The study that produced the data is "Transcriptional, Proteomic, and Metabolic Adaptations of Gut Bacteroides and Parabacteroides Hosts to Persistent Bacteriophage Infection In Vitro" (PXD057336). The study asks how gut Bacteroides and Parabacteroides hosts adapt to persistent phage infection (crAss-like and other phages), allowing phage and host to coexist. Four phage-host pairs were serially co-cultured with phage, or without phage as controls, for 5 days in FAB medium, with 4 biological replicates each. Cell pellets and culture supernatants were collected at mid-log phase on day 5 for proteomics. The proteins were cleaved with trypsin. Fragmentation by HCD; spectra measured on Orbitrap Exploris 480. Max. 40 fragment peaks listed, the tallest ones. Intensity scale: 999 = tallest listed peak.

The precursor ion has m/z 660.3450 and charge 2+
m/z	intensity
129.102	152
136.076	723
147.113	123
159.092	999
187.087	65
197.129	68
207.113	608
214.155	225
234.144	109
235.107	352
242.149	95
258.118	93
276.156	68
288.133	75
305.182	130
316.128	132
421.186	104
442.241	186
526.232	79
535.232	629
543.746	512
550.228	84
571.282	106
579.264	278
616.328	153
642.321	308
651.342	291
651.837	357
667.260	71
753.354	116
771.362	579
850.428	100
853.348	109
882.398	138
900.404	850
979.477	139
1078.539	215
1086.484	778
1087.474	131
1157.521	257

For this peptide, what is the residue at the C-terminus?
K, that is, lysine.

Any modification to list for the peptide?
No, none.

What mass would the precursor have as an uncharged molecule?
Evaluating 2 × (m/z − 1.00728) gives 1318.675 Da.

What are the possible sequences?
1. QIVESFPKDEK [0.99]

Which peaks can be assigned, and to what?
y1-H2O	129.102
y1	147.113
a2	214.155
b2	242.149
y2	276.156
y5	616.328
precursor-H2O++	651.342
precursor-NH3++	651.837
y7	850.428
y8	979.477
y9	1078.539
Another precursor seems to contribute: YAWEEAEHASK (2+, m/z 660.80): y2 234.144, b2 235.107, y3 305.182, b3 421.186, y4 442.241, b4 550.228, y5 571.282, y6 642.321, y7 771.362, y8 900.404, y9 1086.484, y10 1157.521